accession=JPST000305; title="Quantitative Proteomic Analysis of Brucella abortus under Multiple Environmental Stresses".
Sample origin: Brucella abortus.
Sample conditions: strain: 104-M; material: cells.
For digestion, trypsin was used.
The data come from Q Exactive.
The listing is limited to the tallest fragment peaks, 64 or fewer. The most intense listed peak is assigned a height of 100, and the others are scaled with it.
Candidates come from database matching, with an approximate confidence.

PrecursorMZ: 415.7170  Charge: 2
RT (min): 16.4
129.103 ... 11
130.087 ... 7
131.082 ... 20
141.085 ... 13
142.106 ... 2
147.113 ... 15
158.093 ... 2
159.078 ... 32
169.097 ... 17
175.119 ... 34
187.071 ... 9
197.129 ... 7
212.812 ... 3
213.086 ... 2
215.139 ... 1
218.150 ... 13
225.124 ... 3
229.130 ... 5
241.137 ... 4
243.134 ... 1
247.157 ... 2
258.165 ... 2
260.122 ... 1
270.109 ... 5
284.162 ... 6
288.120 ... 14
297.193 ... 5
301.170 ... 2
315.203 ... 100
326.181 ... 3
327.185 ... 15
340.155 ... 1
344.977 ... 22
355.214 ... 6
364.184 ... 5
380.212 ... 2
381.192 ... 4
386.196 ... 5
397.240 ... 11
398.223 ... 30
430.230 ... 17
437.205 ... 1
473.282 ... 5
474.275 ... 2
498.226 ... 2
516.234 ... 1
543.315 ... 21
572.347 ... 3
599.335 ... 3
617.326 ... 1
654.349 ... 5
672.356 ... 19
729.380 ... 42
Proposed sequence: TGEIDPAK, probability 0.99
Mods: none
Molecular formula: C35H59N9O14
Calculated mass: 829.4181 Da
Error: +1.6 ppm
Share of listed intensity explained: 65%
Protein's organism: Brucella abortus
Precursor neutral mass: 829.419 Da
Residues the ladder does not order: none
What each peak is:
y1-H2O: 129.103
y1-NH3: 130.087
a2: 131.082
y1: 147.113
b2: 159.078
int(PA): 169.097
int(GE): 187.071
int(DP): 213.086
int(EI-CO): 215.139
y2: 218.150
int(EI-H2O): 225.124
int(EI): 243.134
a3: 260.122
b3-H2O: 270.109
b3: 288.120
y3-H2O: 297.193
y3: 315.203
y4: 430.230
b5-H2O: 498.226
b5: 516.234
y5: 543.315
y6-H2O: 654.349
y6: 672.356
y7: 729.380